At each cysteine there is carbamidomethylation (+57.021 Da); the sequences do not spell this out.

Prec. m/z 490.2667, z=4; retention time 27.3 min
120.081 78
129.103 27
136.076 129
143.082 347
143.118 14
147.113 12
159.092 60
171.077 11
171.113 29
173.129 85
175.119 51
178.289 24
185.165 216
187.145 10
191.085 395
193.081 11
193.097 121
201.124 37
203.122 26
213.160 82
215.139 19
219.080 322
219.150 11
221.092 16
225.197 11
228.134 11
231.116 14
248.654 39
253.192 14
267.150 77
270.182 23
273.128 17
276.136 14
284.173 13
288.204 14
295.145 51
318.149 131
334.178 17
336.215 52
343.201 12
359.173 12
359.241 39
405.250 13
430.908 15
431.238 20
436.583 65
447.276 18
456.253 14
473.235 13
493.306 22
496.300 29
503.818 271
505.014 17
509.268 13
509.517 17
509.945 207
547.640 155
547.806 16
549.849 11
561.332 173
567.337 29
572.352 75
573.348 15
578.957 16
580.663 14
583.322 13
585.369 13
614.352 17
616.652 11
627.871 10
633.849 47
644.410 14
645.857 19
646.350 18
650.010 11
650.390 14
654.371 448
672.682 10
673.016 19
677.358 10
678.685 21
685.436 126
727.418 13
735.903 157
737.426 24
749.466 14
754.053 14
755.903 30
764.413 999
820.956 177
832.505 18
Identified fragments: 175.119: y1 +R; 288.204: y2 +I; 359.241: y3 +A; 496.300: y4 +H; 248.654: y4 2+; 567.337: y5 +A; 284.173: y5 2+; 447.276: y8 2+ +RGL; 503.818: y9 2+ +I; 336.215: y9 3+; 561.332: y10 2+ +D; 654.371: y11 2+ +W; 436.583: y11 3+; 735.903: y12 2+ +Y; 764.413: y13 2+ +G; 509.945: y13 3+; 820.956: y14 2+ +L; 547.640: y14 3+; 580.663: y15 3+ +V; 219.080: b2 +SM; 318.149: b3 +V; 431.238: b4 +L; 645.857: y11-NH3 2+; 755.903: y13-NH3 2+; 191.085: a2; 143.118: internal-LG-CO; 171.113: internal-LG; 185.165: internal-VL-CO; 193.097: internal-GY-CO; 203.122: internal-MV-CO; 213.160: internal-VL; 221.092: internal-GY; 231.116: internal-MV; 270.182: internal-VLG; 334.178: internal-LGY; 136.076: imm. Y; 159.092: imm. W
Interpretation: SMVLGYWDIRGLAHAIR (prob. 99%)
Modifications: none
Elemental formula: C89H140N26O22S
Share of listed intensity explained: 74%
Neutral mass: 1957.038 Da

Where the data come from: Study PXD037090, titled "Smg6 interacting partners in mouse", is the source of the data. Species sampled: Mus musculus. Enzyme used for proteolysis: trypsin. MS instrument: LTQ Orbitrap Elite | fragmentation: HCD.